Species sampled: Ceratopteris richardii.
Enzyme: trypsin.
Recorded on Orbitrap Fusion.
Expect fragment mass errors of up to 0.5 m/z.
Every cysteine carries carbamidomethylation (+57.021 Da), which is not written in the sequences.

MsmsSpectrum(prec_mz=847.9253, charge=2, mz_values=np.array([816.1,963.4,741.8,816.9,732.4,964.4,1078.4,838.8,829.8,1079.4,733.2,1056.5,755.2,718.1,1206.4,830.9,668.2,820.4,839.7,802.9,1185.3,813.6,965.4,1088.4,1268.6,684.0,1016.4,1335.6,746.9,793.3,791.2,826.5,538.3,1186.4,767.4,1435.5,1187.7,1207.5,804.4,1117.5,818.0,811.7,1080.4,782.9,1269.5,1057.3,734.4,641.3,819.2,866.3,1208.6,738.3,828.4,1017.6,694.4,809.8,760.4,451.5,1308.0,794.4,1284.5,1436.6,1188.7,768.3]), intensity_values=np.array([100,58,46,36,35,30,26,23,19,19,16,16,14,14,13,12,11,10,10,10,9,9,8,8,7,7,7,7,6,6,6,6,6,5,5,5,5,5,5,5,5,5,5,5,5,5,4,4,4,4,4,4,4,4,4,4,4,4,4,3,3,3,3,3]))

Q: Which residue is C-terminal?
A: Arginine (R).

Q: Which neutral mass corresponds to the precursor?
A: Applying (m/z − 1.00728) × 2 yields 1693.836 Da.

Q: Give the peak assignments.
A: {"y4": 538.3, "y6 +QT": 767.4, "y7 +V": 866.3, "y8 +P": 963.4, "y9 +D": 1078.4, "y10 +K": 1206.4, "y11 +E": 1335.6, "y11++": 668.2, "y12++ +V": 718.1, "b6": 732.4, "b9 +PVQ": 1056.5, "precursor-H2O++": 838.8, "b6 isotope": 733.2, "y6 isotope": 768.3, "y8 isotope": 964.4, "b9 isotope": 1057.3, "y9 isotope": 1079.4, "y10 isotope": 1207.5}

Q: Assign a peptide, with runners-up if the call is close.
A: IM[Oxidation]VEKDPVQTSFER
Reliability: confident, 99%